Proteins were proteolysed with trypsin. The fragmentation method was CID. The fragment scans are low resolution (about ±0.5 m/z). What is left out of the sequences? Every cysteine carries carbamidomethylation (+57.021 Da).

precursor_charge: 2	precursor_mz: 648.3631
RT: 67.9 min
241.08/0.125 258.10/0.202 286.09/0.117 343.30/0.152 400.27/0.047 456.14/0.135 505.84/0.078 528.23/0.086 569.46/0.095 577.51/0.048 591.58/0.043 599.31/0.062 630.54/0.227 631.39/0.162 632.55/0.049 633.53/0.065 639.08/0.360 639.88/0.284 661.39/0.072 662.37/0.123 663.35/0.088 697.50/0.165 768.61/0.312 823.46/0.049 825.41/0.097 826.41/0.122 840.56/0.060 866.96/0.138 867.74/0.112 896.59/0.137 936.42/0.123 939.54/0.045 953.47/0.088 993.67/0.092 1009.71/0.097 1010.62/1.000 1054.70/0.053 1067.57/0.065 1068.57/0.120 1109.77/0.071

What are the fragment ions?
a2+	258.10
b2+	286.09
y3+	343.30
b3+	400.27
y9++	505.84
b4+	528.23
y5+	569.46
b5+	599.31
precursor-H2O++	639.08
y6+	697.50
y7+	768.61
b7-NH3+	823.46
b7+	840.56
y8+	896.59
b8+	953.47
y9-NH3+	993.67
y9+	1010.62
b9+	1054.70
y10+	1109.77

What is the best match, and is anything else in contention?
WVNQAQLLTSK(+8)
Certainty: 99%

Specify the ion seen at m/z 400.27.
The identity of the m/z 400.27 peak is b3+: the first 3 residues (WVN), charge 1+.